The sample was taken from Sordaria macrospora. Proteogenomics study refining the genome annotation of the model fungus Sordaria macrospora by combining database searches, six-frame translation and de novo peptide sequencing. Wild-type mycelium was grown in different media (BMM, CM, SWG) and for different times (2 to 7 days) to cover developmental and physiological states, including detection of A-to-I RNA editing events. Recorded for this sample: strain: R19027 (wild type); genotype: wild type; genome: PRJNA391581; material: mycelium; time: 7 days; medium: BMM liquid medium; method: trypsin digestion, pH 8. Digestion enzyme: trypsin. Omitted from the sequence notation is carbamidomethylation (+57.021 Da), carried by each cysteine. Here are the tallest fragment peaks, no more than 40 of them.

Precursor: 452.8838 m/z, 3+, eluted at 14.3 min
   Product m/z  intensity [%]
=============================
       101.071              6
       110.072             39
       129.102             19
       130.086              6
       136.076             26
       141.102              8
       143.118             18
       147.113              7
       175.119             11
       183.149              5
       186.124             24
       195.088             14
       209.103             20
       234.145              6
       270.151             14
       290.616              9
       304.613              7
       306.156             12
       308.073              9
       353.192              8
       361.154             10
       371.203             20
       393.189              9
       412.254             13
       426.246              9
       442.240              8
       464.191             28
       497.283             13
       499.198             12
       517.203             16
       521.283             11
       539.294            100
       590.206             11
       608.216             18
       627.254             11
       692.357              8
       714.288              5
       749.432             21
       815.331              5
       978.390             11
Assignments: 147.113 -> y1+ | 234.145 -> y2+ | 371.203 -> y3+ | 442.240 -> y4+ | 539.294 -> y5+ | 270.151 -> y5++ | 749.432 -> y7+ | 361.154 -> b3+ | 608.216 -> b5+ | 129.102 -> y1-H2O+ | 130.086 -> y1-NH3+ | 353.192 -> y3-H2O+ | 521.283 -> y5-H2O+ | 590.206 -> b5-H2O+ | 186.124 -> a2+ | 209.103 -> int. AH | 306.156 -> int. PAH | 308.073 -> int. M(+15.99)C | 393.189 -> int. PAHS | 110.072 -> immonium H
First choice: NVM(+15.99)CSPLPAHSK, 99%
Mass error: -2.2 ppm
Intensity explained: 61%
Backbone bonds with an ion: 7 of 11
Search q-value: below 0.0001
Protein match: Sulfite reductase [NADPH] subunit beta (SMACR_07163, A0A8S8ZTY8)
Organism: Sordaria macrospora
Precursor neutral mass: 1355.630 Da
Residues the ladder does not order: N1-M3, C4-S5, P6-L7
Looks chimeric with: GLAHYTSYCER/3 at m/z 452.87, with 175.119 -> y1+ | 464.191 -> y3+ | 627.254 -> y4+ | 714.288 -> y5+ | 815.331 -> y6+